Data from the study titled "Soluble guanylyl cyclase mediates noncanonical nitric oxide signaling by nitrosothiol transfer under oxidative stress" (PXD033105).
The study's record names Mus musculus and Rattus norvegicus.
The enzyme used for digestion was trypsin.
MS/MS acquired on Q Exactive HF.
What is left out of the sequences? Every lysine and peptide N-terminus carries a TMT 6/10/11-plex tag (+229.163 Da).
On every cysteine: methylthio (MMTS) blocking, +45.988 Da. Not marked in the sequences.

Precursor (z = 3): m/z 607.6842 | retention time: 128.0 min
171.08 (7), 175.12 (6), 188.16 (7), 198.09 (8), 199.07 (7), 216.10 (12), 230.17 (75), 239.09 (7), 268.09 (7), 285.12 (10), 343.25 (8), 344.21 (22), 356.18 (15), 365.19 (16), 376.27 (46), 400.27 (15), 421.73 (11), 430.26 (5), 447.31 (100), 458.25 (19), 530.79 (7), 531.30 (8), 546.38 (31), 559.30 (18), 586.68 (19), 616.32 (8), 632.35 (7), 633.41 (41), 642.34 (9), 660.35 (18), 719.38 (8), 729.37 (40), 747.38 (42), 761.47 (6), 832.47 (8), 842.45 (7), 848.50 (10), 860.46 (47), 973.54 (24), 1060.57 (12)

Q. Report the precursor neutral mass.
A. 1820.031 Da, calculated as (m/z − 1.00728) × 3.

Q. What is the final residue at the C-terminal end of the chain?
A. It is lysine (K).

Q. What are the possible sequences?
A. NNTTSLLSQSVAK
Estimated confidence: 0.99

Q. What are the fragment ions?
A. 376.27 (y1); 447.31 (y2); 546.38 (y3); 633.41 (y4); 761.47 (y5); 848.50 (y6); 344.21 (b1); 458.25 (b2); 559.30 (b3); 660.35 (b4); 747.38 (b5); 860.46 (b6); 973.54 (b7); 1060.57 (b8); 642.34 (b4-H2O); 729.37 (b5-H2O); 842.45 (b6-H2O); 430.26 (a2); 531.30 (a3); 632.35 (a4); 719.38 (a5); 832.47 (a6); 198.09 (internal-NT-H2O); 216.10 (internal-NT); 230.17 (intact tag)

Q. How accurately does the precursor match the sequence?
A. The error is -5.6 ppm, given a calculated m/z of 607.6876.

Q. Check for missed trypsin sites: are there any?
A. Zero missed sites.